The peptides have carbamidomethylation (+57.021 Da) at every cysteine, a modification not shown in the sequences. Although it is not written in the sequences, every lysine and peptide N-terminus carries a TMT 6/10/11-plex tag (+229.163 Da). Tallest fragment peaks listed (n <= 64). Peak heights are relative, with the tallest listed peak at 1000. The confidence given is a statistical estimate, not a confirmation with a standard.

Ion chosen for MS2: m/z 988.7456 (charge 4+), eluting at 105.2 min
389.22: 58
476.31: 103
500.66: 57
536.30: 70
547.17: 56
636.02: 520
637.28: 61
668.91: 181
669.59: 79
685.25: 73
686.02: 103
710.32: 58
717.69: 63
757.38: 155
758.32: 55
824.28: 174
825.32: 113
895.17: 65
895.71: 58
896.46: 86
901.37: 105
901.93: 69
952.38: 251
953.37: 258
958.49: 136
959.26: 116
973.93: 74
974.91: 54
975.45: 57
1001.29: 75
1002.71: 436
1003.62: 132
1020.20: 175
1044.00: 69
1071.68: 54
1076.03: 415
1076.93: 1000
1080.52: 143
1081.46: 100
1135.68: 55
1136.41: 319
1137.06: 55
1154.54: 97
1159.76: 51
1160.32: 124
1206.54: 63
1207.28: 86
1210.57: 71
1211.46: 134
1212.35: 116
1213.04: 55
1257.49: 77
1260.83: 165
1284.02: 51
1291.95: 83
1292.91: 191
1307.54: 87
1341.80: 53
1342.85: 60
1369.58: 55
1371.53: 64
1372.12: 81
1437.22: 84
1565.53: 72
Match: ADELVN[+0.9840]GAAQAVYNKFPYTTQMQGANYASDVR
Chance of being right: 90%
Competing matches: none
Elemental formula: C168[13C]8H269N43[15N]2O56S | Explained intensity: 45% | Bonds covered: 17 of 31 | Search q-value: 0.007 | Protein match: Phycocyanin, alpha subunit (cpcA, B1X533) | Neutral mass: 3950.953 Da | Residues the ladder does not order: A1-E3, L4-V5, N6-A11, N14-K15, P17-Y18, G24-A25, D30-R32
Interpreted peaks: 389.22 = y3 | 476.31 = y4 | 547.17 = y5 | 710.32 = y6 | 824.28 = y7 | 952.38 = y9 | 1080.52 = y10 | 1211.46 = y11 | 901.37 = y16^2 | 1210.57 = y19^2 | 1291.95 = y20^2 | 1136.41 = y29^3 | 757.38 = b5 | 636.02 = b11^2 | 1369.58 = b12 | 1002.71 = b15^2 | 1076.03 = b16^2 | 1206.54 = b18^2 | 1307.54 = b20^2 | 1437.22 = b22^2 | 758.32 = b5 isotope | 825.32 = y7 isotope | 1081.46 = y10 isotope | 1212.35 = y11 isotope

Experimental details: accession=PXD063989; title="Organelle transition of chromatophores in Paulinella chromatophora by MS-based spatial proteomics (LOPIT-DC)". Origin (species): Paulinella chromatophora. Experimental condition: material: cells; channels: 10 differential centrifugation fractions plus whole cell lysate. Protein cleavage by trypsin. Instrument used: Orbitrap Fusion Lumos. Fragmentation used: CID. Fragment tolerance: 0.5 m/z.